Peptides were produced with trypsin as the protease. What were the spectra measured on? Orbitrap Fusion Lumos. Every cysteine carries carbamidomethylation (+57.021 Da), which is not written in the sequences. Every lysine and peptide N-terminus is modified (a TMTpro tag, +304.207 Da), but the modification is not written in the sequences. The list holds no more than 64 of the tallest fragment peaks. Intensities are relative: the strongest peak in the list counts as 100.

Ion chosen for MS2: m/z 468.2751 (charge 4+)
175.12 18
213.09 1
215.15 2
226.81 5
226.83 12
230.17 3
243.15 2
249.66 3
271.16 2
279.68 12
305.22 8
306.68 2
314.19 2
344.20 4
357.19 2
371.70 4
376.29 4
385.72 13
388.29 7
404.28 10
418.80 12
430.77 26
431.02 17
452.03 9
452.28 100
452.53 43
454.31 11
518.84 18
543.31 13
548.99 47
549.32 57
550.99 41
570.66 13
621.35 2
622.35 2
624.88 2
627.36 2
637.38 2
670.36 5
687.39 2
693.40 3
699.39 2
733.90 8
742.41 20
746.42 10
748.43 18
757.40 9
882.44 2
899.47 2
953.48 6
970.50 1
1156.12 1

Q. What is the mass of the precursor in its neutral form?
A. 1869.071 Da, which is the difference m/z − 1.00728 multiplied by 4.

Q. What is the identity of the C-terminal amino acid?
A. Arginine (R)

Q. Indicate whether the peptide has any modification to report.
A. Yes, the peptide carries oxidation on M5.

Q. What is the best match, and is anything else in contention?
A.
  VKAEM(ox)ENLRR | near certain

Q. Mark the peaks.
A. 175.12: y1+, 279.68: y4++, 687.39: y5+, 344.20: y5++, 404.28: b1+, 418.80: b2++, 454.31: b3++, 518.84: b4++, 314.19: y2-NH3+, 271.16: y4-NH3++, 670.36: y5-NH3+, 899.47: y7-CH4SO+, 376.29: a1+, 452.28: prec-CH4SO++++, 305.22: intact tag, 452.53: prec-CH4SO++++ isotope

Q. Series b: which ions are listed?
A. b1, b2, b3 and b4.

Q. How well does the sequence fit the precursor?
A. That is an error of -2.1 ppm, since the calculated m/z is 468.2761.

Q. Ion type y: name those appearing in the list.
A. y1, y4 and y5.

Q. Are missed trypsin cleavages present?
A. Cleavage was missed after K2 and R9, for a total of 2.